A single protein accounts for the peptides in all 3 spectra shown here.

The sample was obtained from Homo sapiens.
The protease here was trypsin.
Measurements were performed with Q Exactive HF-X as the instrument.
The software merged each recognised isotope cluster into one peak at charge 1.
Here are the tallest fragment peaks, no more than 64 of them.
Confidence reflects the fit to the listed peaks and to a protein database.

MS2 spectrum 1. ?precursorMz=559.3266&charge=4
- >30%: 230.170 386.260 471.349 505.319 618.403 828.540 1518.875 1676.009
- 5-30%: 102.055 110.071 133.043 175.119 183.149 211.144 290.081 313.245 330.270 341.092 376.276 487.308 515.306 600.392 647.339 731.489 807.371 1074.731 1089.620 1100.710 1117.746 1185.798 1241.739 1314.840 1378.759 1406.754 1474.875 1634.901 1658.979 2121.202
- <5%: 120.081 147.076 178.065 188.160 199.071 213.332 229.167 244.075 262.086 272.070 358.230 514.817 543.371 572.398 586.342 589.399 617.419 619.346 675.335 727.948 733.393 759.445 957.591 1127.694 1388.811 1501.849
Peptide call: LK[TMT6plex]EC[Carbamidomethyl]C[Carbamidomethyl]EK[TMT6plex]PLLEK[TMT6plex]
Estimated probability: 99%
Marked peaks:
y1 376.276
y2 505.319
y3 618.403
y4 731.489
y5 828.540
y6 1185.798
y7 1314.840
y8 1474.875
y9 1634.901
y11 2121.202
b2 471.349
b3 600.392
b7 1406.754
y2-18 487.308
a3 572.398
a7 1378.759
K[TMT6plex]EC[Carbamidomethyl] internal 647.339
K[TMT6plex]EC[Carbamidomethyl]C[Carbamidomethyl] internal 807.371
Imm-E 102.055
Imm-C(cam) 133.043
tag ion 230.170

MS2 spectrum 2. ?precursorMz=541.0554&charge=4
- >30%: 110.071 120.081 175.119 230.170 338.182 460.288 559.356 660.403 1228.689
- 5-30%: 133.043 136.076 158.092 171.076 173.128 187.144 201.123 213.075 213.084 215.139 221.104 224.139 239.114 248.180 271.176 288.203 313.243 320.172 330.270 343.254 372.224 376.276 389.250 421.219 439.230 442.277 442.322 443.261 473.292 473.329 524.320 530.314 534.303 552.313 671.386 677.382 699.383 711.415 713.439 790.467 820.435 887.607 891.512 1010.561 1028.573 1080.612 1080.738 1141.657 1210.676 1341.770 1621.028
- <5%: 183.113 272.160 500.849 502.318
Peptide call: SLHTLFGDK[TMT6plex]LC[Carbamidomethyl]TVATLR
Estimated probability: 99%
Marked peaks:
y1 175.119
y2 288.203
y3 389.250
y4 460.288
y5 559.356
y6 660.403
y7 820.435
b2 201.123
b3 338.182
b4 439.230
b5 552.313
b6 699.383
b9 1228.689
b10 1341.770
b10(2+) 671.386
y1-17 158.092
y2-17 271.176
y3-17 372.224
y4-18 442.277
y4-17 443.261
y16-18(2+) 1028.573
b2-18 183.113
b3-18 320.172
b4-18 421.219
b5-18 534.303
b9-18 1210.676
a2 173.128
a5 524.320
TL-28 internal 187.144
TL internal 215.139
HT-18 internal 221.104
HT internal 239.114
TVA internal 272.160
DK[TMT6plex] internal 473.292
GDK[TMT6plex] internal 530.314
FGDK[TMT6plex] internal 677.382
Imm-H 110.071
Imm-F 120.081
Imm-C(cam) 133.043
tag ion 230.170

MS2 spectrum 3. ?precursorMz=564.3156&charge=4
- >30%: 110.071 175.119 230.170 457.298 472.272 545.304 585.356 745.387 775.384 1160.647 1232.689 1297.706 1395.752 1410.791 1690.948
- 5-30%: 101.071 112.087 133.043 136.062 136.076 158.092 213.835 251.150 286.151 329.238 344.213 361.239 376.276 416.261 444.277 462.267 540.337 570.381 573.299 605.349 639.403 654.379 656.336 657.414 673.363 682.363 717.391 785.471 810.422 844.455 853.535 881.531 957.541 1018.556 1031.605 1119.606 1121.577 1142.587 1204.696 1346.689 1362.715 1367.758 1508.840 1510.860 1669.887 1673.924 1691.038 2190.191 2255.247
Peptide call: [TMT6plex]-NQLC[Carbamidomethyl]VLHEK[TMT6plex]TPVSDR
Estimated probability: 99%
Marked peaks:
y1 175.119
y5 573.299
y7 1031.605
y8 1160.647
y9 1297.706
y10 1410.791
y12 1669.887
b1 344.213
b2 472.272
b3 585.356
b4 745.387
b5 844.455
b6 957.541
y1-17 158.092
y6-18 656.336
a2 444.277
a4 717.391
LH internal 251.150
Imm-Q 101.071
Imm-H 110.071
Imm-R-17 112.087
Imm-C(cam) 133.043
tag ion 230.170

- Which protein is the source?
  Albumin (ALB, P02768).

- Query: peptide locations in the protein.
  SLHTLFGDKLCTVATLR (89-105), LKECCEKPLLEK (299-310), NQLCVLHEKTPVSDR (482-496).

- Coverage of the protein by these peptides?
  Coverage by residue: 44 of 609 (7%).